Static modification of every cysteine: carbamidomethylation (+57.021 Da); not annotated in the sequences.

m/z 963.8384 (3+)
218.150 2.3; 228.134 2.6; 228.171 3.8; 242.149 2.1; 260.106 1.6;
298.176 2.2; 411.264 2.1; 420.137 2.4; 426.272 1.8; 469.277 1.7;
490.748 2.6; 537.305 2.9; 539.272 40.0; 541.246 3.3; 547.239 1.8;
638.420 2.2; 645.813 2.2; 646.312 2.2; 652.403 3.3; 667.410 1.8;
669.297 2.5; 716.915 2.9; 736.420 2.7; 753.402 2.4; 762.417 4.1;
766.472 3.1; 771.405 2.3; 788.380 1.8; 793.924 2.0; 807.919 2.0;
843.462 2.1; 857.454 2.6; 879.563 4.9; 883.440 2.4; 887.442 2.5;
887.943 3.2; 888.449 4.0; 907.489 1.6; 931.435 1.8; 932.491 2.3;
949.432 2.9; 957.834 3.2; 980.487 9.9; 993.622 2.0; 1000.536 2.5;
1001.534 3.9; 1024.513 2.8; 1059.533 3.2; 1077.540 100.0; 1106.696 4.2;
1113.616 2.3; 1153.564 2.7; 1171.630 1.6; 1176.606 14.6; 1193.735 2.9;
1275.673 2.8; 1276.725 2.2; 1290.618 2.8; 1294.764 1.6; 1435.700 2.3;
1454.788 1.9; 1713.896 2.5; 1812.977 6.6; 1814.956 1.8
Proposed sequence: VKPSIIQINLSTCCVVPPTLQSFCK
Certainty: almost certain
Competing matches: none in contention
Mods: only the fixed ones
Calculated mass: 2888.4962 Da
Precursor mass error: -1.0 ppm
Organism: Psylliodes chrysocephalus
Neutral mass: 2888.493 Da
Order not shown by the fragments: V1-K2, P3-I6, T19-L20, S22-K25
Peak assignments:
mz,ion
228.13,internal-IN
228.17,b2
242.15,internal-IQ
260.11,internal-CV
298.18,internal-PSI
420.14,internal-CCV
426.27,internal-KPSI
469.28,internal-IQIN
490.75,y8++
537.31,internal-PPTLQ
539.27,y9++
541.25,y4
638.42,b6
652.40,internal-PSIIQI
669.30,y5
766.47,b7
807.92,b14++
857.45,b15++
879.56,b8
883.44,y7
957.83,parent-H2O+++
980.49,y8
993.62,b9
1059.53,y9-H2O
1077.54,y9
1106.70,b10
1176.61,y10
1193.74,b11
1275.67,y11
1294.76,b12
1435.70,y12
1454.79,b13
1713.90,b15
1812.98,b16

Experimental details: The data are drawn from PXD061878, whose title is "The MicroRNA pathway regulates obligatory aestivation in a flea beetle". Sample: Psylliodes chrysocephalus. The sample: material: whole body, adult females (pool of 4). Protein cleavage by trypsin. Spectra were acquired by HCD fragmentation; the instrument was Q Exactive.